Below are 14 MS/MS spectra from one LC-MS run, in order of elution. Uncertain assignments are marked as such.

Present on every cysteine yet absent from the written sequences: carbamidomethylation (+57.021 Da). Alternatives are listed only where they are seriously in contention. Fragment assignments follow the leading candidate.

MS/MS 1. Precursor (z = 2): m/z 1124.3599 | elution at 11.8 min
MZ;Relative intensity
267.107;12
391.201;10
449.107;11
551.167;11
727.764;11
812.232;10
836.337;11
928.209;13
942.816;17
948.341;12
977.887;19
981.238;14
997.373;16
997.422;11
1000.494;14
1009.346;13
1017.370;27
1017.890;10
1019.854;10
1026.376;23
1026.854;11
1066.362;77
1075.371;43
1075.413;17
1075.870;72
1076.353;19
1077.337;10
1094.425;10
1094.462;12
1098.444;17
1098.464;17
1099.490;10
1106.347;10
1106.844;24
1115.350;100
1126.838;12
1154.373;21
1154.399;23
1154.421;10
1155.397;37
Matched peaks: no ion series assigned
Plausible peptides: unassigned

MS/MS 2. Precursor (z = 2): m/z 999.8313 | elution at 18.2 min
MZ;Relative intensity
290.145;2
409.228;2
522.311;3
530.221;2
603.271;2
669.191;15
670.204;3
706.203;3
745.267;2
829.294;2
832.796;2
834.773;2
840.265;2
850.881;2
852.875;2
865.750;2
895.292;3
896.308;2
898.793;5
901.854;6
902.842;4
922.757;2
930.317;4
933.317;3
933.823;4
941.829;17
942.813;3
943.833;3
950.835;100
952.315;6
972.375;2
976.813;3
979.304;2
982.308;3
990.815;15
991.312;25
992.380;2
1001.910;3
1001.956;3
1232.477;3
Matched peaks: no ion series assigned
Plausible peptides: unidentified

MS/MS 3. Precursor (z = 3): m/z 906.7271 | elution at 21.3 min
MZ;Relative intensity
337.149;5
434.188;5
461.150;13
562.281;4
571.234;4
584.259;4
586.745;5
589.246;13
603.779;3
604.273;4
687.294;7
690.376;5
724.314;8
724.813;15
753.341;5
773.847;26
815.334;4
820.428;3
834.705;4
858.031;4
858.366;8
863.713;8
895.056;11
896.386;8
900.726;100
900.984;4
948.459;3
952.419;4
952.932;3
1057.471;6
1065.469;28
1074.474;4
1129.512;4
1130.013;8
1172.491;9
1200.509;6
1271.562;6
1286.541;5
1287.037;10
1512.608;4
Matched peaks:
434.188 y(4)+
562.281 y(5)+ +K
690.376 y(6)+ +K
948.459 y(8)+ +EE
603.779 y(10)++ +EE
724.314 y(13)++ +GS(-h2o)D
773.847 y(14)++ +V
952.419 y(17)++ +IED
1065.469 y(19)++ +PE
1129.512 y(20)++ +K
834.705 y(22)+++ +ED
863.713 y(23)+++ +S
461.150 b(4)+
589.246 b(5)+ +K
815.334 b(7)+ +PE
1057.471 b(9)+ +IE
1172.491 b(10)+ +D
586.745 b(10)++
1271.562 b(11)+ +V
1512.608 b(14)+ +GS(-h2o)D
1200.509 b(21)++
1286.541 b(23)++ +GD
687.294 y(12)-NH3++
571.234 b(5)-H2O+
900.726 precursor-H2O+++
1130.013 y(20)++ 13C
1287.037 b(23)++ 13C
Plausible peptides: {"ESEDKPEIEDVGS(-h2o)DEEEEKKDGDK": "70%", "ESEDKPEIEDVGSD(-h2o)EEEEKKDGDK": "10%"}
Source protein: Heat shock protein HSP 90-alpha (HSP90AA1, P07900)
Protein positions: 251-274

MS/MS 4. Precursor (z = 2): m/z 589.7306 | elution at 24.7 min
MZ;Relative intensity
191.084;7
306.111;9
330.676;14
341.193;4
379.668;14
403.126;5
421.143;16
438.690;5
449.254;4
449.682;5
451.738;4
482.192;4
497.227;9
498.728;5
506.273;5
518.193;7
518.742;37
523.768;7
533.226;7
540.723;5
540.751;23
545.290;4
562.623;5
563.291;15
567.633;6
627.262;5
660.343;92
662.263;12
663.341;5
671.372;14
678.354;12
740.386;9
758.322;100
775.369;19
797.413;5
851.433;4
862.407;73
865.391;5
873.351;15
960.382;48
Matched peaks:
758.322 y(6)+
379.668 y(6)++
873.351 y(7)+ +D
960.382 y(8)+ +S
306.111 b(3)+ +SMS
421.143 b(4)+ +D
518.193 b(5)+ +P
506.273 y(4)-H3PO4+
563.291 y(5)-H3PO4+
660.343 y(6)-H3PO4+
330.676 y(6)-H3PO4++
775.369 y(7)-H3PO4+
862.407 y(8)-H3PO4+
497.227 y(9)-H3PO4++
403.126 b(4)-H2O+
191.084 a(2)+
540.751 precursor-H3PO4++
Plausible peptides: {"SMSDPGVS(ph)YR": "99%"}
Precursor mass error: -0.7 ppm
Residues whose order the peaks leave open: S1-M2, G6-R10

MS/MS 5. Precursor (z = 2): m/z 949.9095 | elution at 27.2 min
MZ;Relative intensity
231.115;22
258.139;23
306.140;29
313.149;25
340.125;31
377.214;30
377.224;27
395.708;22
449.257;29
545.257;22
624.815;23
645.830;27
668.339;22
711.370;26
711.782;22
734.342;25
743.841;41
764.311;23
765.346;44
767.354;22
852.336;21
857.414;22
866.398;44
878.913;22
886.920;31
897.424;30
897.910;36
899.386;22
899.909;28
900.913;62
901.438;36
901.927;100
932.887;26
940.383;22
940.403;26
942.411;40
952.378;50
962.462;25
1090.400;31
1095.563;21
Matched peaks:
765.346 y(8)+
866.398 y(9)+ +T
711.782 y(15)++
306.140 b(3)+ +FTG
231.115 b(2)-H2O+
940.403 precursor-H2O++
Plausible peptides: {"FTGVASGS(ph)TGSTGSCSVGAK picked at isotope +1": "15%", "FTGVAS(ph)GSTGSTGSCSVGAK picked at isotope +1": "15%", "FTGVASGST(ph)GSTGSCSVGAK picked at isotope +1": "10%"}

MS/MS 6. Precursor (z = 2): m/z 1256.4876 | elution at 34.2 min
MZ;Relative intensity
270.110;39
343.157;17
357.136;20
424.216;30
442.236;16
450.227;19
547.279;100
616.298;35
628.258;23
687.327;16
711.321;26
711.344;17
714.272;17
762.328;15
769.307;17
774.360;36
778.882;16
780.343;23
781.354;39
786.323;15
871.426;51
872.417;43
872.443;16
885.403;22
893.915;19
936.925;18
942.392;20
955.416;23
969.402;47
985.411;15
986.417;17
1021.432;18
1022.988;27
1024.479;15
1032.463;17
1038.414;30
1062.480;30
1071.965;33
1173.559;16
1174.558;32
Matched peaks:
450.227 y(4)+
547.279 y(5)+ +P
714.272 y(6)+ +S(ph)
969.402 y(9)+ +PSA
628.258 b(7)+
786.323 b(9)+ +SA
885.403 b(10)+ +V
616.298 y(6)-H3PO4+
774.360 y(8)-H3PO4+
871.426 y(9)-H3PO4+
1038.414 y(10)-H3PO4+
942.392 y(18)-H3PO4++
343.157 int(SPSA)
357.136 int(SPGD)
Plausible peptides: {"SSPGDSPSAVS(ph)PNLS(ph)PSAS(ph)PTSSR": "85%"}
Precursor mass error: +0.1 ppm
Source protein: Inositol 1,4,5-triphosphate receptor associated 1 (IRAG1, Q9Y6F6)
Protein positions: 175-198
Residues whose order the peaks leave open: S1-P7, S8-A9, S11-S15, P16-A18, T21-R24

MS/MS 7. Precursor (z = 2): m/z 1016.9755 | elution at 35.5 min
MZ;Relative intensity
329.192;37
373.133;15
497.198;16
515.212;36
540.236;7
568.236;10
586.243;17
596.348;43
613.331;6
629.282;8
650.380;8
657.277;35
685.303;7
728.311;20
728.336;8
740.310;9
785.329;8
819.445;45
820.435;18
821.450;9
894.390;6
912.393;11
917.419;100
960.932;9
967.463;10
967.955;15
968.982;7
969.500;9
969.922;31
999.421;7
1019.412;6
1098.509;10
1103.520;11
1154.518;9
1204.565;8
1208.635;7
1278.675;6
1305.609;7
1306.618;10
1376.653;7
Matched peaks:
329.192 y(3)+ +PGR
596.348 y(6)+ +PGL
917.419 y(9)+ +PGS(ph)
1103.520 y(11)+ +SV
1204.565 y(12)+ +T
1305.609 y(13)+ +T
1376.653 y(14)+ +A
515.212 b(6)+
586.243 b(7)+ +A
657.277 b(8)+ +A
728.311 b(9)+ +A
819.445 y(9)-H3PO4+
1278.675 y(14)-H3PO4+
497.198 b(6)-H2O+
568.236 b(7)-H2O+
912.393 b(11)-H2O+
999.421 b(12)-H2O+
1098.509 b(13)-H2O+
629.282 a(8)+
373.133 int(GGEE)
1306.618 y(13)+ 13C
Plausible peptides: {"AAGGEEAAATTSVPGS(ph)PGLPGR": "90%"}
Precursor mass error: +5.0 ppm
Source protein: Leucine-rich repeat and calponin homology domain-containing protein 4 (LRCH4, O75427)
Protein positions: 10-31
Residues whose order the peaks leave open: A1-E6, S12-V13, P14-S16, P17-L19, P20-R22

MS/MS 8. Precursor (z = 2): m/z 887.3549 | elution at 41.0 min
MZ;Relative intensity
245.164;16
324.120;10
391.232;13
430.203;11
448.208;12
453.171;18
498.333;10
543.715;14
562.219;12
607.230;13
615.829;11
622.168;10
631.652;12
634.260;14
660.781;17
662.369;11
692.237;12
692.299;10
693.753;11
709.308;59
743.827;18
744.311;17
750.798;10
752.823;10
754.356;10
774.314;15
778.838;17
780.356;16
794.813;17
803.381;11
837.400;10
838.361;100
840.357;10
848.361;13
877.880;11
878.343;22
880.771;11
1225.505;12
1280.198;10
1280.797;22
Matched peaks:
391.232 y(3)+ +FPK
453.171 b(4)+
692.237 b(12)++
838.361 precursor-H3PO4++
878.343 precursor-H2O++
Plausible peptides: {"DAHEGFS(ph)DSEEVFPK": "15%", "DAHEGFSDS(ph)EEVFPK": "10%"}

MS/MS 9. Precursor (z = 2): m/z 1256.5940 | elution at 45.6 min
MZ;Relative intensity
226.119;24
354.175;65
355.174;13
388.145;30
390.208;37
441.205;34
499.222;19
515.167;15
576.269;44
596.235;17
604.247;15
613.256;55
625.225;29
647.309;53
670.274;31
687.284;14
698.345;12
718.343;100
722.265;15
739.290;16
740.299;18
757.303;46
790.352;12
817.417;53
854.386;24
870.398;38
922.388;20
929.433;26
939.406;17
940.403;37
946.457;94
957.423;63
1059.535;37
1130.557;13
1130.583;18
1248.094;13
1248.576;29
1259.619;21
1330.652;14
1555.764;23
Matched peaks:
390.208 y(4)+
576.269 y(6)+ +GE
647.309 y(7)+ +A
718.343 y(8)+ +A
817.417 y(9)+ +V
946.457 y(10)+ +E
1059.535 y(11)+ +I
1130.583 y(12)+ +A
1259.619 y(13)+ +E
1330.652 y(14)+ +A
1555.764 y(16)+ +PQ
226.119 b(2)+ +PQ
354.175 b(3)+ +Q
441.205 b(4)+ +S
613.256 b(6)+ +GD
670.274 b(7)+ +G
757.303 b(8)+ +S
870.398 b(9)+ +L
957.423 b(10)+ +S
929.433 y(10)-NH3+
596.235 b(6)-NH3+
739.290 b(8)-H2O+
939.406 b(10)-H2O+
940.403 b(10)-NH3+
1248.094 precursor-NH3++
388.145 int(QSGD)
Plausible peptides: {"PQQSGDGSLSPQAEAIEVAAGESAGR": "99%"}
Precursor mass error: -4.1 ppm
Source protein: Chloride intracellular channel protein 6 (CLIC6, Q96NY7)
Protein positions: 296-321
Residues whose order the peaks leave open: P1-Q2, G5-D6, P11-Q12, G21-E22, S23-R26

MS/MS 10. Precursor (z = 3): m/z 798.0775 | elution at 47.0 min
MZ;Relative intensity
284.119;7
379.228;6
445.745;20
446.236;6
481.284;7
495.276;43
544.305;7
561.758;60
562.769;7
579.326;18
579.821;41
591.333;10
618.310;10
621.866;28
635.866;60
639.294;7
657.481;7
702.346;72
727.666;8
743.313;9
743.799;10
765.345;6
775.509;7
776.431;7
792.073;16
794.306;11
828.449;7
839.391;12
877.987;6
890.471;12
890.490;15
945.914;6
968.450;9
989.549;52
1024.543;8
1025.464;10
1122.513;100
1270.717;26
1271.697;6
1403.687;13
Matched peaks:
639.294 y(5)+
839.391 y(7)+ +TV
968.450 y(8)+ +E
1025.464 y(9)+ +G
1122.513 y(10)+ +P
561.758 y(10)++
618.310 y(11)++ +L
1403.687 y(13)+ +PA
702.346 y(13)++
776.431 b(8)+
890.490 b(9)+ +N
445.745 b(9)++
989.549 b(10)+ +V
495.276 b(10)++
579.326 b(12)++ +PA
1270.717 b(13)+ +L
635.866 b(13)++
1024.543 y(10)-H3PO4+
591.333 b(6)-NH3+
792.073 precursor-H2O+++
Plausible peptides: {"PGRPLSPANVPALPGETVTS(ph)PVR": "70%", "PGRPLSPANVPALPGETVT(ph)SPVR": "10%", "PGRPLSPANVPALPGET(ph)VTSPVR": "5%"}
Source protein: MICAL-like protein 2 (MICALL2, Q8IY33)
Protein positions: 707-729

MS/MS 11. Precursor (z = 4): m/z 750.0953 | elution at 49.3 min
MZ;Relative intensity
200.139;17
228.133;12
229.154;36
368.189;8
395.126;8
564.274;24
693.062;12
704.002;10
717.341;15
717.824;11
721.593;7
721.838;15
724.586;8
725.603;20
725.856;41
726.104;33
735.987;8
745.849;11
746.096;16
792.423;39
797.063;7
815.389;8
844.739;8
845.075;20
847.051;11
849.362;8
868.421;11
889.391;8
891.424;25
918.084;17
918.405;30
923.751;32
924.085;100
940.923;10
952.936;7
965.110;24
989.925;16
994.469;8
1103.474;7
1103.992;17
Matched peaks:
229.154 y(2)+ +PL
792.423 y(7)+
994.469 y(9)+ +SD
952.936 y(18)++
844.739 y(25)+++
868.421 y(26)+++ +A
924.085 y(27)+++ +S(ph)
228.133 b(2)+ +NI
395.126 b(3)+ +S(ph)
1103.474 b(22)++
735.987 b(22)+++
847.051 b(25)+++ +PHV
923.751 b(27)+++ +TE
368.189 b(4)-H3PO4+
849.362 b(9)-H2O+
200.139 a(2)+
725.603 precursor-H3PO4++++
745.849 precursor-NH3++++
564.274 int(PHVTE)
725.856 precursor-H3PO4++++ 13C
726.104 precursor-H3PO4++++ 13C2
746.096 precursor-NH3++++ 13C
845.075 y(25)+++ 13C
Plausible peptides: {"NIS(ph)AGSLGSLLGHHHGQGAESDPHVTEPL": "50%", "NISAGSLGS(ph)LLGHHHGQGAESDPHVTEPL": "20%", "NISAGS(ph)LGSLLGHHHGQGAESDPHVTEPL": "20%"}
Source protein: Anion exchange protein 2 (SLC4A2, P04920)
Protein positions: 441-469

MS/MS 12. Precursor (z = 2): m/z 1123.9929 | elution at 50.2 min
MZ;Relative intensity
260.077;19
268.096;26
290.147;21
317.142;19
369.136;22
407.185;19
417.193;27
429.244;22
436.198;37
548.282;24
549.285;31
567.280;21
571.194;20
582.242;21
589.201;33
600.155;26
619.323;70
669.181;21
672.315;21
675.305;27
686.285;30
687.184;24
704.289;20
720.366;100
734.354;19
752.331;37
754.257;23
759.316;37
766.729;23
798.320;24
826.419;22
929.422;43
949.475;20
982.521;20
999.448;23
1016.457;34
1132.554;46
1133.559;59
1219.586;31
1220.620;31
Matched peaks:
548.282 y(4)+
619.323 y(5)+ +A
720.366 y(6)+ +T
1132.554 y(10)+
1219.586 y(11)+ +S
600.155 b(5)+
687.184 b(6)+ +S
589.201 b(6)-H3PO4+
669.181 b(6)-H2O+
759.316 b(8)-H3PO4+
929.422 b(10)-H3PO4+
1016.457 b(11)-H3PO4+
417.193 int(TDSL)
549.285 y(4)+ 13C
1133.559 y(10)+ 13C
Plausible peptides: {"S(ph)ESTDSLGGLSPSEVTAIQCK picked at isotope +1": "65%", "SES(ph)TDSLGGLSPSEVTAIQCK picked at isotope +1": "10%", "SESTDS(ph)LGGLSPSEVTAIQCK picked at isotope +1": "5%", "SEST(ph)DSLGGLSPSEVTAIQCK picked at isotope +1": "5%"}
Source protein: Germinal-center associated nuclear protein (MCM3AP, O60318)
Protein positions: 420-440

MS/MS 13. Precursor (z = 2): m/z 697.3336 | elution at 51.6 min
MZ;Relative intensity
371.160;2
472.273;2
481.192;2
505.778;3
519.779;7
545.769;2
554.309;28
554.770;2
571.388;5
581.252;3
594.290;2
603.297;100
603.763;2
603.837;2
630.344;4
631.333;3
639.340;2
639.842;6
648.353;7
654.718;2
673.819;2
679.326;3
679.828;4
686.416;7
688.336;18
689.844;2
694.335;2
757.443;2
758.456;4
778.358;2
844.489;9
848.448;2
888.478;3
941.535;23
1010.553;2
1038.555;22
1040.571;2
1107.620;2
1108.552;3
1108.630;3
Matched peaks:
571.388 y(5)+
686.416 y(6)+ +D
844.489 y(8)+ +SA
941.535 y(9)+ +P
554.770 y(10)++ +S(ph)
603.297 y(11)++ +P
1010.553 y(10)-H3PO4+
505.778 y(10)-H3PO4++
545.769 y(10)-H2O++
554.309 y(11)-H3PO4++
594.290 y(11)-H2O++
648.353 precursor-H3PO4++
688.336 precursor-H2O++
Plausible peptides: {"STPS(ph)PSADLLGLR": "99%"}
Precursor mass error: -8.9 ppm
Source protein: AP-2 complex subunit alpha-1 (AP2A1, O95782)
Protein positions: 652-664
Residues whose order the peaks leave open: S1-T2, S6-A7, L9-R13

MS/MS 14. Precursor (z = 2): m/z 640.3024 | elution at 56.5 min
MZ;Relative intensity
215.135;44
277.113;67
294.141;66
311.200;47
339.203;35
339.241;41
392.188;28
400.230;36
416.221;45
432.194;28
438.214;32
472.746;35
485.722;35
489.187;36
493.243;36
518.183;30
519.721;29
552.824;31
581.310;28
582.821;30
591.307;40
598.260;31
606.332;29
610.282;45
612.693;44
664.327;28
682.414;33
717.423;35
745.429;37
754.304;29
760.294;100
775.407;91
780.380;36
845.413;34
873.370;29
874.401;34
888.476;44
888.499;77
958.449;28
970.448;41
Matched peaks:
294.141 y(2)+ +QF
745.429 y(6)+
760.294 b(7)+
873.370 b(8)+ +L
277.113 y(2)-NH3+
775.407 b(8)-H3PO4+
888.499 b(9)-H3PO4+
339.203 int(PQL)
Plausible peptides: {"S(ph)PVGNPQLIQF": "60%"}

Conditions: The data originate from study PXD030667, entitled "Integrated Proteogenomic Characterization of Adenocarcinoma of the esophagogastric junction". Organism: Homo sapiens. The digesting enzyme was trypsin. These spectra were measured on autoflex.